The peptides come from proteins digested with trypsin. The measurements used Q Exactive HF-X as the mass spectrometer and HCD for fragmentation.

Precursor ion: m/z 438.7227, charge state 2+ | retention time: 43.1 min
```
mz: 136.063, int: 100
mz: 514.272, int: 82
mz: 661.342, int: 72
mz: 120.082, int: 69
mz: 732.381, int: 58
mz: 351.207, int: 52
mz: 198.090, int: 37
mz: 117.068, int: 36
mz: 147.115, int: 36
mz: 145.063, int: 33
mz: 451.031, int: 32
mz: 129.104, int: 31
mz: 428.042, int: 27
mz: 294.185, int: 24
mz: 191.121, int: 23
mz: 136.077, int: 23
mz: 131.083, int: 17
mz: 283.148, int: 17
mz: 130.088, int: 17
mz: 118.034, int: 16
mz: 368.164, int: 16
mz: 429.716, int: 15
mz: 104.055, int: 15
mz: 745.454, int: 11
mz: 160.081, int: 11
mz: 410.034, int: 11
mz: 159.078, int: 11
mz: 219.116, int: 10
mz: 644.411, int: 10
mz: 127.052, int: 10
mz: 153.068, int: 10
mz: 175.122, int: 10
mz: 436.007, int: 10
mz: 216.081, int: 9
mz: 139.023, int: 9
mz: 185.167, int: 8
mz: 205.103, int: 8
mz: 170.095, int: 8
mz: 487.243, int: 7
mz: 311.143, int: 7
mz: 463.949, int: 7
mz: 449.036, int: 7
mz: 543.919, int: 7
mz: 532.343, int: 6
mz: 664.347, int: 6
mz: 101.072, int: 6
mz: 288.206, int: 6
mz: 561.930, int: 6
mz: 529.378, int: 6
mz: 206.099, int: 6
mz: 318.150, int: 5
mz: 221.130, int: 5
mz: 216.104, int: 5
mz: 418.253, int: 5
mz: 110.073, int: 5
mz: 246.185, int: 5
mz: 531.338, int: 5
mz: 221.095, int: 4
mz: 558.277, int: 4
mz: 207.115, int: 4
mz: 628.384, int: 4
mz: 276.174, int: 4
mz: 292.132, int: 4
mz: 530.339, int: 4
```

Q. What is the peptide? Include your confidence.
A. GSAFYGFK 99%

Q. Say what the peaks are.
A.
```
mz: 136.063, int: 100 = none
mz: 514.272, int: 82 = y4
mz: 661.342, int: 72 = y5
mz: 120.082, int: 69 = imm(F)
mz: 732.381, int: 58 = y6
mz: 351.207, int: 52 = y3
mz: 198.090, int: 37 = b3-H2O
mz: 117.068, int: 36 = a2
mz: 147.115, int: 36 = y1
mz: 145.063, int: 33 = b2
mz: 451.031, int: 32 = none
mz: 129.104, int: 31 = y1-H2O
mz: 428.042, int: 27 = none
mz: 294.185, int: 24 = y2
mz: 191.121, int: 23 = int(AF-CO)
mz: 136.077, int: 23 = imm(Y)
mz: 131.083, int: 17 = int(SA-CO)
mz: 283.148, int: 17 = int(FY-CO)
mz: 130.088, int: 17 = y1-NH3
mz: 118.034, int: 16 = none
mz: 368.164, int: 16 = int(FYG)
mz: 429.716, int: 15 = prec-H2O++
mz: 104.055, int: 15 = none
mz: 745.454, int: 11 = none
mz: 160.081, int: 11 = none
mz: 410.034, int: 11 = none
mz: 159.078, int: 11 = int(SA)
mz: 219.116, int: 10 = int(AF)
mz: 644.411, int: 10 = none
mz: 127.052, int: 10 = b2-H2O
mz: 153.068, int: 10 = none
mz: 175.122, int: 10 = none
mz: 436.007, int: 10 = none
mz: 216.081, int: 9 = none
mz: 139.023, int: 9 = none
mz: 185.167, int: 8 = none
mz: 205.103, int: 8 = none
mz: 170.095, int: 8 = none
mz: 487.243, int: 7 = none
mz: 311.143, int: 7 = int(FY)
mz: 463.949, int: 7 = none
mz: 449.036, int: 7 = none
mz: 543.919, int: 7 = none
mz: 532.343, int: 6 = none
mz: 664.347, int: 6 = none
mz: 101.072, int: 6 = none
mz: 288.206, int: 6 = none
mz: 561.930, int: 6 = none
mz: 529.378, int: 6 = none
mz: 206.099, int: 6 = none
mz: 318.150, int: 5 = none
mz: 221.130, int: 5 = none
mz: 216.104, int: 5 = none
mz: 418.253, int: 5 = none
mz: 110.073, int: 5 = none
mz: 246.185, int: 5 = none
mz: 531.338, int: 5 = none
mz: 221.095, int: 4 = int(YG)
mz: 558.277, int: 4 = none
mz: 207.115, int: 4 = none
mz: 628.384, int: 4 = none
mz: 276.174, int: 4 = y2-H2O
mz: 292.132, int: 4 = none
mz: 530.339, int: 4 = none
```